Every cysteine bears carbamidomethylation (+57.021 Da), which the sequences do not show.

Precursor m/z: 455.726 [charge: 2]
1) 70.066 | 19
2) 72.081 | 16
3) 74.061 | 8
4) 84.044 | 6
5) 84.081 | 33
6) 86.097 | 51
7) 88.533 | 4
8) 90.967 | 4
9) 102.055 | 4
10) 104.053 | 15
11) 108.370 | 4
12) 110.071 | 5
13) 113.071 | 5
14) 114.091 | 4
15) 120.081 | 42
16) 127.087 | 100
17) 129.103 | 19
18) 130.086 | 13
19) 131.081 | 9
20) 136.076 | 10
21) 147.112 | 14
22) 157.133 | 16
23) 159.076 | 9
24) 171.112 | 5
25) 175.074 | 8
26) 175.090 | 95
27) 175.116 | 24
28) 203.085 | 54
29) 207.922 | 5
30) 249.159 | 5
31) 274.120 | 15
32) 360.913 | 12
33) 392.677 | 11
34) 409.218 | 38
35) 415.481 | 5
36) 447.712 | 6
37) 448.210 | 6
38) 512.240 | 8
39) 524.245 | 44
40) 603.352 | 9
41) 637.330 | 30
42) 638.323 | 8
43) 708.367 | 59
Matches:
1. AMAIDYAR (confidence 0.99)
PTMs: none; Chemical formula: C39H63N11O12S; Monoisotopic mass: 909.4378 Da; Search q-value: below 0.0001; Protein: Short chain dehydrogenase (BATR1942_17935, A0ABM5M2U9); Location: 168-175; Taxon: Bacillus atrophaeus; Neutral mass: 909.437 Da
Identified fragments:
1) 70.066 | 19 <?>
2) 72.081 | 16 <?>
3) 74.061 | 8 <?>
4) 84.044 | 6 <?>
5) 84.081 | 33 <?>
6) 86.097 | 51 <L/I immonium>
7) 88.533 | 4 <?>
8) 90.967 | 4 <?>
9) 102.055 | 4 <?>
10) 104.053 | 15 <M immonium>
11) 108.370 | 4 <?>
12) 110.071 | 5 <?>
13) 113.071 | 5 <?>
14) 114.091 | 4 <?>
15) 120.081 | 42 <?>
16) 127.087 | 100 <?>
17) 129.103 | 19 <?>
18) 130.086 | 13 <?>
19) 131.081 | 9 <?>
20) 136.076 | 10 <Y immonium>
21) 147.112 | 14 <?>
22) 157.133 | 16 <?>
23) 159.076 | 9 <?>
24) 171.112 | 5 <?>
25) 175.074 | 8 <?>
26) 175.090 | 95 <a2>
27) 175.116 | 24 <y1>
28) 203.085 | 54 <b2>
29) 207.922 | 5 <?>
30) 249.159 | 5 <?>
31) 274.120 | 15 <b3>
32) 360.913 | 12 <?>
33) 392.677 | 11 <?>
34) 409.218 | 38 <y3>
35) 415.481 | 5 <?>
36) 447.712 | 6 <?>
37) 448.210 | 6 <?>
38) 512.240 | 8 <?>
39) 524.245 | 44 <y4>
40) 603.352 | 9 <?>
41) 637.330 | 30 <y5>
42) 638.323 | 8 <?>
43) 708.367 | 59 <y6>

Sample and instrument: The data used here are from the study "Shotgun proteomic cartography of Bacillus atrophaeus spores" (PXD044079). This sample is of Bacillus atrophaeus ATCC 9372 origin. Experimental condition: strain: ATCC 9372; material: spores; extract: SDS-PAGE single band, trypsin digest. Enzymatic digestion was performed using trypsin. Spectra were acquired on Q Exactive HF.